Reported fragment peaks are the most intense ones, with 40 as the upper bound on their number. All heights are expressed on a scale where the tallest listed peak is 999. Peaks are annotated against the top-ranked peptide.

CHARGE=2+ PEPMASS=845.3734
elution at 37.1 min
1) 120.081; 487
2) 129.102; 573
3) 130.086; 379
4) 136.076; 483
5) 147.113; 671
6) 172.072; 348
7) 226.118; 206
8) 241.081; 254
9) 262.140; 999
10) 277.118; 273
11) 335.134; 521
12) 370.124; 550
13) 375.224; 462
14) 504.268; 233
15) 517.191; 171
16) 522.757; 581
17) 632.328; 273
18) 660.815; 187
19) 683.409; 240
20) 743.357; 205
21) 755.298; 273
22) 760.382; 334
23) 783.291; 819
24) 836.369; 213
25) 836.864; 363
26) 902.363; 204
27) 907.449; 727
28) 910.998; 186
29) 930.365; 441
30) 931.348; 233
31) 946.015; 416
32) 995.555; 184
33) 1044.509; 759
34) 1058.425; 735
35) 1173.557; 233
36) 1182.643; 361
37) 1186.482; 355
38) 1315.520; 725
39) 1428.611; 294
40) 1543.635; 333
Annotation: 120.081 -> imm. F, 129.102 -> y1-H2O, 130.086 -> y1-NH3, 147.113 -> y1, 241.081 -> b2, 262.140 -> y2, 277.118 -> internal-EF, 370.124 -> b3, 375.224 -> y3, 504.268 -> y4, 517.191 -> b4, 522.757 -> y8 2+, 632.328 -> y5, 660.815 -> y10 2+, 743.357 -> y6-NH3, 755.298 -> a6, 760.382 -> y6, 783.291 -> b6, 836.369 -> precursor-H2O 2+, 836.864 -> precursor-NH3 2+, 902.363 -> a7, 907.449 -> y7, 930.365 -> b7, 1044.509 -> y8, 1058.425 -> b8, 1173.557 -> y9, 1186.482 -> b9, 1315.520 -> b10, 1428.611 -> b11, 1543.635 -> b12
ID: (-17.03)-QEEFEHFQQELDK
Assignment confidence: high
PTMs: cyclisation to pyroglutamate on the N-terminus
Monoisotopic mass: 1688.7318 Da
Precursor error: +0.2 ppm
Matched intensity: 80%
Taxon: Homo sapiens

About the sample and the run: The sample is from Homo sapiens. Experimental condition: run type: fraction series; strain: Hep3B; material: cells; health: hepatocellular carcinoma; method: Q Exactive, data-dependent LC-MS/MS; fraction: fraction 19. Peptides were fragmented with HCD.